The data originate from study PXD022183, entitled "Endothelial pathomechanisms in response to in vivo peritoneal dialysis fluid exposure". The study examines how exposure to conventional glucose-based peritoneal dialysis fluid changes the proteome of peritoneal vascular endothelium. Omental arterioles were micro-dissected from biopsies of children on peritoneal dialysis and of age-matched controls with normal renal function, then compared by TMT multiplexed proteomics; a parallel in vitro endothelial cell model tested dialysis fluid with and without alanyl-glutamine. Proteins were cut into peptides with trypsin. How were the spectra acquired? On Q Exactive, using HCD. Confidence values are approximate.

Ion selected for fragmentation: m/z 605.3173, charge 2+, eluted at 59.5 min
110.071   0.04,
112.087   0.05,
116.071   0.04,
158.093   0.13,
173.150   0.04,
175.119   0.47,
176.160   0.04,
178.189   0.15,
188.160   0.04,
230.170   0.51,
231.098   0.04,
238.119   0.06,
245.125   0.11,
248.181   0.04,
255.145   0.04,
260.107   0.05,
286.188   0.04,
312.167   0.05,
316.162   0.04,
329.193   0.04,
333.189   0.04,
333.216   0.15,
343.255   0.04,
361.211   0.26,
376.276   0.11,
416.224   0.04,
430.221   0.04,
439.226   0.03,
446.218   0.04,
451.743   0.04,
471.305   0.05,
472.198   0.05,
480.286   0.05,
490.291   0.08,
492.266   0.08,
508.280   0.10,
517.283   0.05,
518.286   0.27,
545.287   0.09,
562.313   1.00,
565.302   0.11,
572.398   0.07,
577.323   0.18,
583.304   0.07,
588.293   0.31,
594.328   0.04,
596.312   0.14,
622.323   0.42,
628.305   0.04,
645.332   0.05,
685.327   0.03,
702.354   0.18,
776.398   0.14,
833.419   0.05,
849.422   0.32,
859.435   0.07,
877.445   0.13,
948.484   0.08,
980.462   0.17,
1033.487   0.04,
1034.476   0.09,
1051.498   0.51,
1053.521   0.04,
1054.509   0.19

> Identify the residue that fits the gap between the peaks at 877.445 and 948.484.
The residue matching the gap of 71.039 is alanine (A), residue mass 71.037.

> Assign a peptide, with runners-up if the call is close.
(+229.16)-MFGGPGTASR
Estimated confidence: very high, 99%
Also possible: none close

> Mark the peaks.
y1+ at 175.12; y3+ at 333.19; y7+ at 645.33; y8+ at 702.35; y9+ at 849.42; b1+ at 361.21; b2+ at 508.28; b3+ at 565.30; b4+ at 622.32; b6+ at 776.40; b7+ at 877.45; b8+ at 948.48; y1-NH3+ at 158.09; y2-NH3+ at 245.13; y3-NH3+ at 316.16; y4-H2O+ at 416.22; y7-NH3+ at 628.31; y8-NH3+ at 685.33; b7-H2O+ at 859.44; a1+ at 333.22; a2+ at 480.29; a4+ at 594.33; parent-H2O++ at 596.31; imm R-NH3 at 112.09; cleaved tag at 230.17

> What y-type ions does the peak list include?
y1, y3, y7, y8 and y9.

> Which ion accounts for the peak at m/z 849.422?
For m/z 849.422, the assignment is y9+: the last 9 residues (FGGPGTASR), charge 1+.

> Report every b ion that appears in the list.
b1, b2, b3, b4, b6, b7 and b8.

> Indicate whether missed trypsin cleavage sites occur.
No missed cleavages.